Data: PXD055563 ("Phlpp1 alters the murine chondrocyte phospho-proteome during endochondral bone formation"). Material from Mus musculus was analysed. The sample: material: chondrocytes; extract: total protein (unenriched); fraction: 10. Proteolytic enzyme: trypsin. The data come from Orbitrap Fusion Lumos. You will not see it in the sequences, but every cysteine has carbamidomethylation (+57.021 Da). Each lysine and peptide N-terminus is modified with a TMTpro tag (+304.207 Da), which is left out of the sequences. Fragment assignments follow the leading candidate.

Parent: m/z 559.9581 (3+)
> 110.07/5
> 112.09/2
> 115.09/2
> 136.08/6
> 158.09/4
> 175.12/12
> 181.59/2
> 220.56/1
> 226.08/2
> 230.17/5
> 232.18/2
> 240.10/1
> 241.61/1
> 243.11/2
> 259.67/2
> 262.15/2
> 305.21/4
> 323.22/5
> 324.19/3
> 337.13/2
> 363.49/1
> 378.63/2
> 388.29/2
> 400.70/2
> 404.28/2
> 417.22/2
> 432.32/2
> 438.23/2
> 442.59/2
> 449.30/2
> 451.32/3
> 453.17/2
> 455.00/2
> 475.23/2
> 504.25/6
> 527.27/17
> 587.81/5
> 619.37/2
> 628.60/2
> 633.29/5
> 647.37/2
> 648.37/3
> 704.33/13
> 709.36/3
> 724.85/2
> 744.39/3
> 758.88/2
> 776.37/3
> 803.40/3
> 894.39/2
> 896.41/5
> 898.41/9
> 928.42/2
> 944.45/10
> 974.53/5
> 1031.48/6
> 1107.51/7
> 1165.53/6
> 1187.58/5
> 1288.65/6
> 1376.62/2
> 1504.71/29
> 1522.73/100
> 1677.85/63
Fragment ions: immonium R-NH3 112.09, y_1-NH3 158.09, y_1 175.12, y_2 262.15, intact tag 305.21, b_3^2+ 324.19, b_5^2+ 438.23, y_4 504.25, b_8^2+ 587.81, y_5 633.29, y_6 704.33, b_4-NH3 744.39, y_7 803.40, b_6 974.53, y_9 1031.48, y_10 1187.58, b_9 1288.65, precursor 1677.85
Likeliest peptide: GERNNVAENQSR, confident, 99%
PTMs: only the fixed ones | Elemental formula: C60[13C]7H113N23[15N]2O25 | Mass error: +0.6 ppm | Bond coverage: 9 of 11 | Protein's organism: Mus musculus | Precursor neutral mass: 1676.852 Da | Residues the ladder does not order: G1-E2